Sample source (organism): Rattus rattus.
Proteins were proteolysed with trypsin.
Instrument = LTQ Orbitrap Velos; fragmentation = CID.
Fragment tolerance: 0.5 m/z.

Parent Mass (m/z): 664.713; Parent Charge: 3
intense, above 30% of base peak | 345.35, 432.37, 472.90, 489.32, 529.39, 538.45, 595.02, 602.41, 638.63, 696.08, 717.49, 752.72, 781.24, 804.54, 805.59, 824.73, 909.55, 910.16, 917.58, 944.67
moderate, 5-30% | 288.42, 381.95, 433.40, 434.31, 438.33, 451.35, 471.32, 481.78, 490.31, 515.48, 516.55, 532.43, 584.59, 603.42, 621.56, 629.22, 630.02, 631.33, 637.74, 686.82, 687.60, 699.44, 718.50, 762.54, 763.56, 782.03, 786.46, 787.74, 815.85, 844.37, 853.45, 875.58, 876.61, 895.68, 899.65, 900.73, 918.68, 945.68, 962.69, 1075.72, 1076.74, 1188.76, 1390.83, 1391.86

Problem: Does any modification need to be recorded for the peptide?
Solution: Reportable modification: yes; an iTRAQ 8-plex tag on the N-terminus.

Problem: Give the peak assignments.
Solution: [(288.42, "y2"), (345.35, "y3"), (432.37, "y4"), (489.32, "y5"), (602.41, "y6"), (717.49, "y7"), (804.54, "y8"), (917.58, "y9"), (434.31, "b1"), (762.54, "b4"), (381.95, "b4(2+)"), (875.58, "b5"), (438.33, "b5(2+)"), (962.69, "b6"), (1075.72, "b7"), (1188.76, "b8"), (595.02, "b8(2+)"), (638.63, "b9(2+)"), (1390.83, "b10"), (696.08, "b10(2+)"), (752.72, "b11(2+)"), (781.24, "b12(2+)"), (824.73, "b13(2+)"), (909.55, "b15(2+)"), (471.32, "y5-H2O"), (699.44, "y7-H2O"), (786.46, "y8-H2O"), (631.33, "b3-H2O"), (944.67, "b6-H2O"), (621.56, "a3"), (433.40, "y4+i"), (490.31, "y5+i"), (603.42, "y6+i"), (718.50, "y7+i"), (763.56, "b4+i"), (805.59, "y8+i"), (876.61, "b5+i"), (918.68, "y9+i"), (1076.74, "b7+i"), (1391.86, "b10+i")]

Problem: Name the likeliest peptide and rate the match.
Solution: [+304.2054]-ESQILSLLSDIGSGIR
ID confidence: confident